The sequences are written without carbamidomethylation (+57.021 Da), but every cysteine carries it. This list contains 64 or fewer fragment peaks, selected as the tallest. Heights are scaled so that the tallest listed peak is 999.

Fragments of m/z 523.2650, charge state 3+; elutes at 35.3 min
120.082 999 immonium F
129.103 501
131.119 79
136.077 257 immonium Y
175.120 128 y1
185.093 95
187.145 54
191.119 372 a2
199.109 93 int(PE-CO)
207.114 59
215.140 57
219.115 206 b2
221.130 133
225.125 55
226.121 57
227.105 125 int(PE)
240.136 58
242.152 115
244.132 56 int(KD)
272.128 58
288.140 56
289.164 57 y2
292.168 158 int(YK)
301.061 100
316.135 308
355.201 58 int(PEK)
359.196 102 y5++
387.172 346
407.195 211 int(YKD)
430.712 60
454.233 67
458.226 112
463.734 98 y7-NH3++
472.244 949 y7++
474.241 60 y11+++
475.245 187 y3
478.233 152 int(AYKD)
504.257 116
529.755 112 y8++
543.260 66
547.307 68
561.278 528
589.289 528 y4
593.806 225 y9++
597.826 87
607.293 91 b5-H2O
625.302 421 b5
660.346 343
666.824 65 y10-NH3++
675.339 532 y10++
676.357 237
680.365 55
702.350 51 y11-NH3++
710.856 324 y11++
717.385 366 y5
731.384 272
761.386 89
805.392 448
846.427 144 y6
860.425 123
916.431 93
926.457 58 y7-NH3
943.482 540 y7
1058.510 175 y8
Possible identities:
1) FAYKDPEKNWNR: 99%
Error: +9.7 ppm | Explained intensity: 62% | Protein match: Structural maintenance of chromosomes protein 2 (SMC2, O95347) | Observed mass: 1566.773 Da

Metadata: The biological source of the sample is Homo sapiens. Digestion of the proteins employed trypsin. Fragmented by HCD.